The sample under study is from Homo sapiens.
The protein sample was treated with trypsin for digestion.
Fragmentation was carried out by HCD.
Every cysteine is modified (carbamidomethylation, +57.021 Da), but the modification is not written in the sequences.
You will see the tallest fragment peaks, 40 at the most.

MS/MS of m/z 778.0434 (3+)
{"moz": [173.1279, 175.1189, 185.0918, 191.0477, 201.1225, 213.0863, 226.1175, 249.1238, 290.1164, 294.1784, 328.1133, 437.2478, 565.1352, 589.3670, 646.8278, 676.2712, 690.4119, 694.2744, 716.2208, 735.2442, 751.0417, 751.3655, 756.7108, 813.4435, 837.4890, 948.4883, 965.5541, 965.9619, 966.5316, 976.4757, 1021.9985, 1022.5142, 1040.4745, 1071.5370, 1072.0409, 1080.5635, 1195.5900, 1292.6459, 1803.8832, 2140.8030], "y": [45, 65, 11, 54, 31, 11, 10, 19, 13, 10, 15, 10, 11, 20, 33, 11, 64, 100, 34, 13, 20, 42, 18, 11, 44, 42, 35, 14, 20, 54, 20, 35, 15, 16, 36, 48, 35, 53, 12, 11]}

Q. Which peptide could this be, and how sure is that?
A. {"[Carbamyl]-M[Oxidation]VLSRPCHPDDQFTTSILR": "firm, 99%"}

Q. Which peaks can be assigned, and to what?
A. 173.1279 int. LS-CO | 175.1189 y1 | 185.0918 int. PD-CO | 191.0477 b1 | 201.1225 int. LS | 213.0863 int. PD | 226.1175 b2-CH4SO | 249.1238 int. FT | 290.1164 b2 | 328.1133 int. PDD | 589.3670 y5 | 646.8278 y11++ | 690.4119 y6 | 756.7108 precursor-CH4SO+++ | 837.4890 y7 | 976.4757 b8-CH4SO | 1021.9985 y17++ | 1040.4745 b8 | 1071.5370 y18++ | 1072.0409 y18++ isotope | 1080.5635 y9 | 1195.5900 y10 | 1292.6459 y11

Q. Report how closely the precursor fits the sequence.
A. The expected m/z is 778.0439, making the error -0.7 ppm.

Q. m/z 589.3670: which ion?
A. The peak at m/z 589.3670 is the ion y5, which here means the last 5 residues (TSILR), charge 1+.